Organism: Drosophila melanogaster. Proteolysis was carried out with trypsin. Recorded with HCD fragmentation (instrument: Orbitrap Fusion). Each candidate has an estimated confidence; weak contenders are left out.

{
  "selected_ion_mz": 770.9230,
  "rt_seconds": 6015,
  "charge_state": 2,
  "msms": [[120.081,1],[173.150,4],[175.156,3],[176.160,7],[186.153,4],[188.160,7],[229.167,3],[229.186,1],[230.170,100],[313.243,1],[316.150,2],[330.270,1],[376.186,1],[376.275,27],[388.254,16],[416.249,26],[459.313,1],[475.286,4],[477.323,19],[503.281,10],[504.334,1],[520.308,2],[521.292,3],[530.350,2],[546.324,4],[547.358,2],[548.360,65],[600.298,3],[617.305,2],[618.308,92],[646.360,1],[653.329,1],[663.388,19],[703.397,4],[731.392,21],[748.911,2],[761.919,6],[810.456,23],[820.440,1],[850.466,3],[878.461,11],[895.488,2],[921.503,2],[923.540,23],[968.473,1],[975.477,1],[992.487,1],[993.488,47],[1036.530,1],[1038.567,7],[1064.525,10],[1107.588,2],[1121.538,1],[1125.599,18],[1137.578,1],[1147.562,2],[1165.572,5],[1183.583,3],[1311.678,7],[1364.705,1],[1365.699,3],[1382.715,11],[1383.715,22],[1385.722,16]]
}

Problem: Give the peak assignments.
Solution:
- imm(F), 120.081
- tag ion, 230.170
- int. SDI, 316.150
- int. DIF, 376.186
- y1+, 376.275
- a1+, 388.254
- b1+, 416.249
- y2-H2O+, 459.313
- a2+, 475.286
- y2+, 477.323
- b2+, 503.281
- y3-H2O+, 530.350
- y3+, 548.360
- b3-H2O+, 600.298
- b3+, 618.308
- y4-NH3+, 646.360
- y4+, 663.388
- a4+, 703.397
- b4+, 731.392
- parent-H2O++, 761.919
- y5+, 810.456
- a5+, 850.466
- b5+, 878.461
- y6+, 923.540
- b6-H2O+, 975.477
- b6+, 993.488
- a7+, 1036.530
- y7+, 1038.567
- b7+, 1064.525
- y8-H2O+, 1107.588
- y8+, 1125.599
- a8+, 1137.578
- b8-H2O+, 1147.562
- b8+, 1165.572

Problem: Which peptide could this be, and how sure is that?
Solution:
1. [TMT6plex]-WSDIFDATK[TMT6plex] (prob. 0.99)

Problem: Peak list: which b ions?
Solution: b1, b2, b3, b4, b5, b6, b7 and b8.

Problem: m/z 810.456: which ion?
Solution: m/z 810.456, ion y5+, the last 5 residues (FDATK), charge 1+.

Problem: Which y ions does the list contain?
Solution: y1, y2, y3, y4, y5, y6, y7 and y8.